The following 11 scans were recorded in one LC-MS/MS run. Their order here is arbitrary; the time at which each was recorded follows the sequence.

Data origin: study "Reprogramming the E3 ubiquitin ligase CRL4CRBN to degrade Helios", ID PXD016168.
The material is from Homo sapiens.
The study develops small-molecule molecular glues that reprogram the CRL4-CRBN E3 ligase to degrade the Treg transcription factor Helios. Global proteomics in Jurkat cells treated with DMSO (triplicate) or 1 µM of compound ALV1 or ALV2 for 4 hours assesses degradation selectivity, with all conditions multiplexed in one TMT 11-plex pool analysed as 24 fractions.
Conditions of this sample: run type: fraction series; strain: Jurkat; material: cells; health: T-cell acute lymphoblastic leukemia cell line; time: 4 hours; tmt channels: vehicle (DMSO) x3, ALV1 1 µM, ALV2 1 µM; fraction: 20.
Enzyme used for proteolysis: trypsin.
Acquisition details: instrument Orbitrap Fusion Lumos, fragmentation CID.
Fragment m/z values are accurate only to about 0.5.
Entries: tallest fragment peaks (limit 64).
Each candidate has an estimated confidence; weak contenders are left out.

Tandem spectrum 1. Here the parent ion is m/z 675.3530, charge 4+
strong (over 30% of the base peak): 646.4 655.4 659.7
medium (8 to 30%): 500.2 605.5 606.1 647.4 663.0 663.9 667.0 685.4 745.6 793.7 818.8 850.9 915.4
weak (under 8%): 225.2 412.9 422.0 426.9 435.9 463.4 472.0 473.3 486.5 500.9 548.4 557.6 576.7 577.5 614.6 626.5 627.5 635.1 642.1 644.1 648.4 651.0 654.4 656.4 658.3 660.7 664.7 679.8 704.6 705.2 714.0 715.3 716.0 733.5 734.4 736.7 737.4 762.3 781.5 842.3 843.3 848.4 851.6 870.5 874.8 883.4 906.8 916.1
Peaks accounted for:
473.3 → y2 +PK(+229.16)
663.0 → y10(2+)
793.7 → y12(2+) +NM(+15.99)
850.9 → y13(2+) +N
915.4 → y14(2+) +E
685.4 → y16(3+) +SH
646.4 → b4
733.5 → b5 +S
870.5 → b6 +H
500.2 → b7(2+) +E
745.6 → b11(2+)
605.5 → y9(2+) or b9-18(2+)
647.4 → b4 M+1
734.4 → b5 M+1
Candidates, best first:
#1 (+229.16)-ETADSHENNM(+15.99)DGPISLIRPK(+229.16) - 0.99
tR = 77.2 min

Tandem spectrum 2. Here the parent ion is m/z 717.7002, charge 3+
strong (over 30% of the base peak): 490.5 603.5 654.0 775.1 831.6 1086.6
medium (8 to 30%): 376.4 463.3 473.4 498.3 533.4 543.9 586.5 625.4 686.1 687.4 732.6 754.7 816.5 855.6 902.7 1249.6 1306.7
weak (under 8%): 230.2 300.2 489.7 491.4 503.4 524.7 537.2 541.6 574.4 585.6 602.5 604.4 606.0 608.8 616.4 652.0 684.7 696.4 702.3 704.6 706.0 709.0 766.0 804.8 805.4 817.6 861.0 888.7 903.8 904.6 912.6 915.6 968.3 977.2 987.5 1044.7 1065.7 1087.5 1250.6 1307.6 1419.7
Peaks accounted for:
376.4 → y1 +K(+229.16)
490.5 → y2 +N
603.5 → y3 +L
732.6 → y4 +E
902.7 → y6 +GL
1065.7 → y7 +Y
533.4 → y7(2+)
987.5 → b6
1086.6 → b7 +V
543.9 → b7(2+)
1249.6 → b8 +Y
625.4 → b8(2+)
1306.7 → b9 +G
654.0 → b9(2+)
1419.7 → b10 +L
775.1 → b11(2+) +E
831.6 → b12(2+) +L
888.7 → b13(2+) +N
473.4 → y2-17
585.6 → y3-18
586.5 → y3-17
616.4 → b8-18(2+)
766.0 → b11-18(2+)
491.4 → y2 M+1
604.4 → y3 M+1
903.8 → y6 M+1
1087.5 → b7 M+1
1250.6 → b8 M+1
1307.6 → b9 M+1
Candidates, best first:
#1 (+229.16)-YDGFDC(+57.02)VYGLELNK(+229.16) - 0.99
tR = 178.2 min

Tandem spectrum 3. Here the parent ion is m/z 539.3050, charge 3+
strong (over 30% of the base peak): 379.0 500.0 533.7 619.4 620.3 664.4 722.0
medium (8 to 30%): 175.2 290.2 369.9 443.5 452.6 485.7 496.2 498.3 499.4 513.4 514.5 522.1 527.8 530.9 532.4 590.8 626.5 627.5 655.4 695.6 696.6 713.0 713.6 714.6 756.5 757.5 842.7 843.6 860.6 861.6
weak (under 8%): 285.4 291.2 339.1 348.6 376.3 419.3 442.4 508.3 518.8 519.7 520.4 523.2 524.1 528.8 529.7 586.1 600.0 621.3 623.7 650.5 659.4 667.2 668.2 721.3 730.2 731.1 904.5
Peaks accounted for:
175.2 → y1 +R
290.2 → y2 +D
419.3 → y3 +E
532.4 → y4 +L
619.4 → y5 +S
756.5 → y6 +H
379.0 → y6(2+)
452.6 → y7(2+) +F
496.2 → y8(2+) +S
442.4 → b2 +(+229.16)-LV
513.4 → b3 +A
626.5 → b4 +L
713.6 → b5 +S
860.6 → b6 +F
369.9 → y6-18(2+)
443.5 → y7-18(2+)
695.6 → b5-18
533.7 → precursor-18(3+)
Candidates, best first:
#1 (+229.16)-LVALSFHSLEDR - 0.99
tR = 135.0 min

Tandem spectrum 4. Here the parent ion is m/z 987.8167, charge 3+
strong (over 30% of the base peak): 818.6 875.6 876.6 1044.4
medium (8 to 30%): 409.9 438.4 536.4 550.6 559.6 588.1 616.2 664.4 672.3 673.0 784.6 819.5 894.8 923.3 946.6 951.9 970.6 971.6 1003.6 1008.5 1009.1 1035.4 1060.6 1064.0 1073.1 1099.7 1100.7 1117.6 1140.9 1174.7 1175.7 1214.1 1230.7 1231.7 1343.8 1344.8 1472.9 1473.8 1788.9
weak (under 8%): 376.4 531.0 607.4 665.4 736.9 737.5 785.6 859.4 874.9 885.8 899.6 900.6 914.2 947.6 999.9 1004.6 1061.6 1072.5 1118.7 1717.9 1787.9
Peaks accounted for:
376.4 → y1 +K(+229.16)
536.4 → y2 +C(+57.02)
607.4 → y3 +A
664.4 → y4 +G
818.6 → y6 +PG
409.9 → y6(2+)
875.6 → y7 +G
438.4 → y7(2+)
946.6 → y8 +A
1003.6 → y9 +G
1060.6 → y10 +G
531.0 → y10(2+)
1117.6 → y11 +G
559.6 → y11(2+)
1174.7 → y12 +G
588.1 → y12(2+)
784.6 → b5
899.6 → b6 +D
970.6 → b7 +A
1099.7 → b8 +E
1230.7 → b9 +M
1343.8 → b10 +L
1472.9 → b11 +E
1787.9 → b14 +DEA
894.8 → b14(2+)
951.9 → b16(2+) +GG
1008.5 → b18(2+) +GG
1044.4 → b19(2+) +A
1072.5 → b20(2+) +G
1214.1 → b24(2+)
914.2 → b15-18(2+)
1140.9 → b22-18(2+)
550.6 → b8(2+) or y11-18(2+)
665.4 → y4 M+1
785.6 → b5 M+1
819.5 → y6 M+1
876.6 → y7 M+1
900.6 → b6 M+1
947.6 → y8 M+1
1004.6 → y9 M+1
1061.6 → y10 M+1
1100.7 → b8 M+1
1118.7 → y11 M+1
1175.7 → y12 M+1
1231.7 → b9 M+1
1344.8 → b10 M+1
1473.8 → b11 M+1
Candidates, best first:
#1 (+229.16)-LQEALDAEMLEDEAGGGGAGPGGAC(+57.02)K(+229.16) - 0.99
tR = 166.9 min

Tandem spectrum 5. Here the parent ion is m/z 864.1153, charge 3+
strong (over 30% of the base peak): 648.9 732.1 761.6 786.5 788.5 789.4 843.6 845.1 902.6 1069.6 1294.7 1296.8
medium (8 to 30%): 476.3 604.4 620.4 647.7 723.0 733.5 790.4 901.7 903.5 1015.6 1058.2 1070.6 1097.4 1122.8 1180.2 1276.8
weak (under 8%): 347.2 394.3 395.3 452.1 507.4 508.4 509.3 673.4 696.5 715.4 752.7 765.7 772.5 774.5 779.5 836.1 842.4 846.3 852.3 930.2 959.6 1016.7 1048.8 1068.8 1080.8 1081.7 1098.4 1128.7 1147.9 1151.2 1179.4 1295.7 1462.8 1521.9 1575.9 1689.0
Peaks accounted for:
347.2 → y3 +GDR
476.3 → y4 +E
604.4 → y5 +Q
789.4 → y7 +GQ
395.3 → y7(2+)
902.6 → y8 +L
1015.6 → y9 +L
508.4 → y9(2+)
1128.7 → y10 +L
1296.8 → y12 +PA
648.9 → y12(2+)
1521.9 → y14 +PQ
761.6 → y14(2+)
959.6 → y18(2+)
673.4 → b4
786.5 → b5 +L
843.6 → b6 +G
1069.6 → b8 +PE
1294.7 → b10 +PQ
696.5 → b11(2+) +P
1462.8 → b12 +A
732.1 → b12(2+)
1575.9 → b13 +L
788.5 → b13(2+)
1689.0 → b14 +L
845.1 → b14(2+)
901.7 → b15(2+) +L
930.2 → b16(2+) +G
1058.2 → b18(2+) +QQ
1122.8 → b19(2+) +E
1151.2 → b20(2+) +G
715.4 → y6-17
772.5 → y7-17
1276.8 → b10-18
723.0 → b12-18(2+)
779.5 → b13-18(2+)
836.1 → b14-18(2+)
790.4 → y7 M+1
903.5 → y8 M+1
1016.7 → y9 M+1
1070.6 → b8 M+1
1295.7 → b10 M+1
Candidates, best first:
#1 (+229.16)-EAQDLGPEPQPALLLGQQEGDR - 0.99
tR = 138.5 min

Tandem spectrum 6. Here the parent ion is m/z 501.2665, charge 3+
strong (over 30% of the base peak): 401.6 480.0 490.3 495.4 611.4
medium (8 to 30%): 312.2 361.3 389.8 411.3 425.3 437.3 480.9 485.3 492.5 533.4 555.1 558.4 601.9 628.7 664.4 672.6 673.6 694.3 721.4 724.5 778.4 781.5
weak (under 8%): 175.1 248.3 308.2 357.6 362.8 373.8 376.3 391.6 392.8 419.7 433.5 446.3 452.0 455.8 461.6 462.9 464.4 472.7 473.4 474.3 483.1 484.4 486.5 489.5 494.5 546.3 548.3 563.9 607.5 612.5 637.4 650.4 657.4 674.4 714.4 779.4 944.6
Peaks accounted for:
312.2 → y2 +HR
411.3 → y3 +V
558.4 → y4 +M(+15.99)
721.4 → y5 +Y
361.3 → y5(2+)
778.4 → y6 +G
389.8 → y6(2+)
401.6 → y9(3+) +YFL
464.4 → b2 +(+229.16)-AY
611.4 → b3 +F
724.5 → b4 +L
781.5 → b5 +G
944.6 → b6 +Y
664.4 → b9(2+) +M(+15.99)VH
495.4 → precursor-18(3+)
612.5 → b3 M+1
779.4 → y6 M+1
Candidates, best first:
#1 (+229.16)-AYFLGYM(+15.99)VHR - 0.99
tR = 87.7 min

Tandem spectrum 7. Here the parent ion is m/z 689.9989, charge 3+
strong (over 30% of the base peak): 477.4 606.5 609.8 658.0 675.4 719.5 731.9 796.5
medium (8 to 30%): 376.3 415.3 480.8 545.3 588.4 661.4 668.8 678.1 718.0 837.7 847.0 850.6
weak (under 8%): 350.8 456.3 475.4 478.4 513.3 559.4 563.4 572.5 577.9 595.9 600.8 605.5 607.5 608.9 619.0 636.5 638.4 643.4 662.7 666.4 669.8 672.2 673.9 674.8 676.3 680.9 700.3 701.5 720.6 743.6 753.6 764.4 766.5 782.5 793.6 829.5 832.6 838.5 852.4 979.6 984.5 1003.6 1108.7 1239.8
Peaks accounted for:
376.3 → y1 +K(+229.16)
477.4 → y2 +T
606.5 → y3 +E
719.5 → y4 +I
850.6 → y5 +M
979.6 → y6 +E
1108.7 → y7 +E
1239.8 → y8 +M
753.6 → y10(2+) +HE
563.4 → b3 +(+229.16)-DAM(+15.99)
700.3 → b4 +H
829.5 → b5 +E
415.3 → b5(2+)
480.8 → b6(2+) +M
609.8 → b8(2+) +EE
675.4 → b9(2+) +M
731.9 → b10(2+) +I
796.5 → b11(2+) +E
847.0 → b12(2+) +T
588.4 → y3-18
832.6 → y5-18
545.3 → b7(2+) or b3-18
478.4 → y2 M+1
607.5 → y3 M+1
720.6 → y4 M+1
Candidates, best first:
#1 (+229.16)-DAM(+15.99)HEMEEMIETK(+229.16) - 0.99
tR = 104.4 min

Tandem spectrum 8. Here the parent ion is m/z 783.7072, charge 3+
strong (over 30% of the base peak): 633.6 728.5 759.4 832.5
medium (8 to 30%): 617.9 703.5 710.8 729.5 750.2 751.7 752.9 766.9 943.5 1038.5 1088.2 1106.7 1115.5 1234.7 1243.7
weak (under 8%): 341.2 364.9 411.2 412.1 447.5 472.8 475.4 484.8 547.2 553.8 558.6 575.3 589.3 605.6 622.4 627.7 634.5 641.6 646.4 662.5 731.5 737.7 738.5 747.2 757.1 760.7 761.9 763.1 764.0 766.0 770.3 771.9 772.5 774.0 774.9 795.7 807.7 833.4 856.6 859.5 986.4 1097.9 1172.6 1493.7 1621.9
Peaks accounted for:
728.5 → y6
364.9 → y6(2+)
856.6 → y7 +Q
943.5 → y8 +S
1106.7 → y9 +Y
1234.7 → y11 +GA
617.9 → y11(2+)
710.8 → y13(2+) +GE
759.4 → y14(2+) +P
475.4 → b3 +(+229.16)-SSA
646.4 → b6 +GGG
703.5 → b7 +G
832.5 → b8 +E
986.4 → b10 +PG
1115.5 → b11 +E
558.6 → b11(2+)
1172.6 → b12 +G
1243.7 → b13 +A
622.4 → b13(2+)
1493.7 → b15 +YS
1621.9 → b16 +Q
1038.5 → b20(2+)
1088.2 → b21(2+) +V
447.5 → a3
729.5 → y6 M+1
833.4 → b8 M+1
Candidates, best first:
#1 (+229.16)-SSAGGGGEPGEGAYSQPGYHVR - 0.99
tR = 25.9 min

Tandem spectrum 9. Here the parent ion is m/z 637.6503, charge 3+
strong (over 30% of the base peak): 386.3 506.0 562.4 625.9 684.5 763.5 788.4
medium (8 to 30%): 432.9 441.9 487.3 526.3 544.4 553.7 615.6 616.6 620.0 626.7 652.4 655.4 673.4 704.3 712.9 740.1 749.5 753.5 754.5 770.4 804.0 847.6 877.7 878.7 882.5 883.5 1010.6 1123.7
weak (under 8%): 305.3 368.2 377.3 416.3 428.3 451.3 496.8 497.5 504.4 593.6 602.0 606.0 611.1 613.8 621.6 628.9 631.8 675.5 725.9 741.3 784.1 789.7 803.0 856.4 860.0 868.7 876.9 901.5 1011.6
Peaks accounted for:
386.3 → y3 +PNR
487.3 → y4 +T
544.4 → y5 +G
673.4 → y6 +E
788.4 → y7 +D
901.5 → y8 +L
451.3 → y8(2+)
652.4 → b4
753.5 → b5 +T
882.5 → b6 +E
1010.6 → b7 +Q
506.0 → b7(2+)
1123.7 → b8 +L
562.4 → b8(2+)
620.0 → b9(2+) +D
684.5 → b10(2+) +E
712.9 → b11(2+) +G
763.5 → b12(2+) +T
526.3 → y5-18
655.4 → y6-18
770.4 → y7-18
496.8 → b7-18(2+)
675.5 → b10-18(2+)
803.0 → b13-18(2+)
860.0 → b14-18(2+)
883.5 → b6 M+1
Candidates, best first:
#1 (+229.16)-TSSFTEQLDEGTPNR - 0.99
tR = 63.7 min

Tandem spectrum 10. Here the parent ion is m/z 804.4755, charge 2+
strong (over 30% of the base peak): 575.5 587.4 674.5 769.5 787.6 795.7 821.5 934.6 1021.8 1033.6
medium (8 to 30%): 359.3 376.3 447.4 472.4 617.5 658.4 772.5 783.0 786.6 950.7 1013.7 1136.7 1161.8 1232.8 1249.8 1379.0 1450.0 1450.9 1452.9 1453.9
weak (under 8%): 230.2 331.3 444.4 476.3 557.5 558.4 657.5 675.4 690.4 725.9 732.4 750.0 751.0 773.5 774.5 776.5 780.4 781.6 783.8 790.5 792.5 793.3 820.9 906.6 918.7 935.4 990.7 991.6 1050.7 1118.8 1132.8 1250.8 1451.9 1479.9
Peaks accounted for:
376.3 → y1 +K(+229.16)
447.4 → y2 +A
575.5 → y3 +Q
674.5 → y4 +V
787.6 → y5 +I
950.7 → y6 +Y
1021.8 → y7 +A
1136.7 → y8 +D
1249.8 → y9 +I
359.3 → b1 +(+229.16)-E
472.4 → b2 +I
587.4 → b3 +D
658.4 → b4 +A
821.5 → b5 +Y
934.6 → b6 +I
1033.6 → b7 +V
1161.8 → b8 +Q
557.5 → y3-18
558.4 → y3-17
657.5 → y4-17
1118.8 → y8-18
331.3 → a1
444.4 → a2
906.6 → a6
1232.8 → b9 or y9-17
795.7 → precursor-18(2+)
675.4 → y4 M+1
1250.8 → y9 M+1
Candidates, best first:
#1 (+229.16)-EIDAYIVQAK(+229.16) - 0.99
tR = 122.5 min

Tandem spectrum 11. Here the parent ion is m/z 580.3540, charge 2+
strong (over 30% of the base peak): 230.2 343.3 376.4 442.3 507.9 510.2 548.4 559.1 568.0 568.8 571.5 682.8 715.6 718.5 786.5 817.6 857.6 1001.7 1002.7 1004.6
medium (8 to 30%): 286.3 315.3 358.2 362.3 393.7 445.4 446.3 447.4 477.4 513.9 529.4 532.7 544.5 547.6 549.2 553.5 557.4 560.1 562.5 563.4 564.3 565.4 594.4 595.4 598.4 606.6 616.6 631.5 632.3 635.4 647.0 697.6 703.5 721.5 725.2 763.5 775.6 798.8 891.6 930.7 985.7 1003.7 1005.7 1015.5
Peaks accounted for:
445.4 → y4
544.5 → y5 +V
631.5 → y6 +S
718.5 → y7 +S
817.6 → y8 +V
343.3 → b1 +(+229.16)-L
442.3 → b2 +V
529.4 → b3 +S
616.6 → b4 +S
715.6 → b5 +V
786.5 → b6 +A
857.6 → b7 +A
985.7 → b8 +Q
286.3 → y2-17
598.4 → b4-18
697.6 → b5-18
315.3 → a1
571.5 → precursor-18(2+)
Candidates, best first:
#1 (+229.16)-LVSSVAAQR - 0.99
tR = 43.0 min